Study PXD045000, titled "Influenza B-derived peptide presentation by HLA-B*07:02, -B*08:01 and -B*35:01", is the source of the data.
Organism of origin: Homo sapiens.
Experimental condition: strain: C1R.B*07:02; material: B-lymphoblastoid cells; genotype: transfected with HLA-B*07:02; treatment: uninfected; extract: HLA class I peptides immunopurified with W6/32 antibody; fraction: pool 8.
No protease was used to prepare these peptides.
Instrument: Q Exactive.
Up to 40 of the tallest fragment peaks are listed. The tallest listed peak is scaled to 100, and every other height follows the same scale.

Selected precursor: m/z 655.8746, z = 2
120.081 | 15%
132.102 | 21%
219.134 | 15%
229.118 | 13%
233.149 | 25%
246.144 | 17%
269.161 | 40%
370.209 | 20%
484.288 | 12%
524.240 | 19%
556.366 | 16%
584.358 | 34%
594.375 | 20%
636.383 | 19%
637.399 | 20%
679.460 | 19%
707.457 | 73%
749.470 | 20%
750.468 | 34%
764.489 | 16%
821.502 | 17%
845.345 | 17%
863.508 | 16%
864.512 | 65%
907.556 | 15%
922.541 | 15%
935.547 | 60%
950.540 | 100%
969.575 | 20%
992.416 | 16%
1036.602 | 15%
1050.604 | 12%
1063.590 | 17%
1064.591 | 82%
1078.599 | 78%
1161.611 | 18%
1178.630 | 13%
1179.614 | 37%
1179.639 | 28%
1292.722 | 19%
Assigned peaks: y1 (132.102) | y2 (233.149) | b5 (594.375) | a6 (679.460) | b6 (707.457) | b8 (821.502) | a9 (922.541) | b9 (950.540) | a10 (1050.604) | b10 (1078.599) | b11 (1179.639)
Plausible peptides: {"RPVQLIGGEQTL": "99%"}
Modifications: none | Elemental formula: C57H99N17O18 | Matched intensity: 36% | Precursor neutral mass: 1309.735 Da
Probable co-eluting peptide: APRPTIINAENL, charge 2, m/z 654.87; its peaks: y2 (246.144) | b6 (636.383) | b7 (749.470) | b8 (863.508) | b10 (1063.590)